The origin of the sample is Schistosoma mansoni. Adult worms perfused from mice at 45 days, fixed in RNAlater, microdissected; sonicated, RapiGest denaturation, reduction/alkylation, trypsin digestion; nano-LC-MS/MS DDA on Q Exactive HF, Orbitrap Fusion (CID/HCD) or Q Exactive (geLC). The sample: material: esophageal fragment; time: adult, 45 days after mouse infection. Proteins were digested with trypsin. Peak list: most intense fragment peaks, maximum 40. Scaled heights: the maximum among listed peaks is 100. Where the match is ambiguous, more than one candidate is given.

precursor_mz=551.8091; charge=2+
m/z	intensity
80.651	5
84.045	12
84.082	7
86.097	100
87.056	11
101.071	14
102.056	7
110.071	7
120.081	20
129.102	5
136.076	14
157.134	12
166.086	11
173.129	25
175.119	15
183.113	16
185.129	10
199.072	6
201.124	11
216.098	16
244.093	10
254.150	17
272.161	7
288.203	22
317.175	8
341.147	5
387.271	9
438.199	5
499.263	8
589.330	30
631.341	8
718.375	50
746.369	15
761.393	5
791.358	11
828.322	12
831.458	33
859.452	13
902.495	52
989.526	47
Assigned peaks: 175.119 is y1, 387.271 is y3, 589.330 is y5, 718.375 is y6, 831.458 is y7, 902.495 is y8, 989.526 is y9, 201.124 is b2, 272.161 is b3, 183.113 is b2-H2O, 254.150 is b3-H2O, 173.129 is a2, 157.134 is internal-AL-CO, 185.129 is internal-AL, 84.045 is Imm-E-H2O, 86.097 is Imm-L/I, 102.056 is Imm-E
Likeliest peptide: ISALESDIVR (confidence 99%)
Formula: C47H83N13O17; Precursor error: +0.6 ppm; Share of listed intensity explained: 66%; Bonds covered: 7 of 9; Protein match: Leucine-rich repeat flightless-interacting protein 2 (A0A5K4F4D7); Protein positions: 364-373; Protein's organism: Schistosoma mansoni; Neutral mass: 1101.604 Da